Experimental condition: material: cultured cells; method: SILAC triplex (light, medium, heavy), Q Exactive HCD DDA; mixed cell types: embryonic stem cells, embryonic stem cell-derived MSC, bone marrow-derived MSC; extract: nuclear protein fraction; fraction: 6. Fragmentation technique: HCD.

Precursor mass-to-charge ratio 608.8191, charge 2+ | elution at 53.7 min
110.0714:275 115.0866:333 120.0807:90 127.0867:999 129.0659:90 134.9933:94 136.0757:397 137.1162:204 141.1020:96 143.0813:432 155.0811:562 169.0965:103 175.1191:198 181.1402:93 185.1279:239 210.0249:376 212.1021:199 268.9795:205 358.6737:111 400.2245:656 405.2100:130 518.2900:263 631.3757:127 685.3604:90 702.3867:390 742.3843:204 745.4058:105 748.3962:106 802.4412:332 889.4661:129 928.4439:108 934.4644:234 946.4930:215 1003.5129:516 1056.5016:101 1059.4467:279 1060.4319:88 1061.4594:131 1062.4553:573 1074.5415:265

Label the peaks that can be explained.
175.1191	y1
405.2100	y3
518.2900	y4
631.3757	y5
745.4058	y6
802.4412	y7
889.4661	y8
946.4930	y9
1003.5129	y10
1074.5415	y11
143.0813	b2
115.0866	a2

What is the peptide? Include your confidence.
1. AAAGGSGNLLTER - 99%

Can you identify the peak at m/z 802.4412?
You are looking at y7 at m/z 802.4412, which corresponds to the last 7 residues (GNLLTER), charge 1+.

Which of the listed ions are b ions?
b2.

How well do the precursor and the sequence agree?
Compared with the calculated m/z (608.8177), the error amounts to +2.4 ppm.

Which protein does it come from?
Plakophilin-2 (PKP2, Q99959), residues 324 to 336.